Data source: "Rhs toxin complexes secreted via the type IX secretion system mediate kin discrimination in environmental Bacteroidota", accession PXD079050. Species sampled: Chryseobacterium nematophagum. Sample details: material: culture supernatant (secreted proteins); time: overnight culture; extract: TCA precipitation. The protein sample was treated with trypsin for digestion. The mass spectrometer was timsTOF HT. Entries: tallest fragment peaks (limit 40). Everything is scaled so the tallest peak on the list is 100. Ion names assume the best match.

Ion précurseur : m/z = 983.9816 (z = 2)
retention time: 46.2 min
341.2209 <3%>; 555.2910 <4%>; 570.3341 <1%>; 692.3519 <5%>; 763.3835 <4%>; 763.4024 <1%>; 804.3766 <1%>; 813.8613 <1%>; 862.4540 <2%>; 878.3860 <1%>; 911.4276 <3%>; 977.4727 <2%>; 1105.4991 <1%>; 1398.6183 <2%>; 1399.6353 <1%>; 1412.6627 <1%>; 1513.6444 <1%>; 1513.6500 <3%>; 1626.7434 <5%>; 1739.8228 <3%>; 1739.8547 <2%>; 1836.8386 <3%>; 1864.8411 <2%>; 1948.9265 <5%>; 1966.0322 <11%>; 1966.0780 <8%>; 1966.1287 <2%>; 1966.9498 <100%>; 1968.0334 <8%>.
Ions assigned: precursor = 1966.9498 | y14 = 1626.7434 | y6 = 692.3519 | y5 = 555.2910 | y7 = 763.3835 | b3 = 341.2209 | y13 = 1513.6500 | y16-17 = 1836.8386 | y15 = 1739.8228 | y12 = 1398.6183 | y9 = 977.4727 | y8 = 862.4540 | y14^2 = 813.8613 | b12 = 1412.6627 | b9 = 1105.4991
Top hit: INILDC[Carbamidomethyl]FNDVAHGHVDK (99%)
PTMs: carbamidomethylation on C6 | Formula: C85H131N25O27S | Precursor mass error: +6.1 ppm | Intensity explained: 74% | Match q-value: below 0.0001 | Observed mass: 1965.949 Da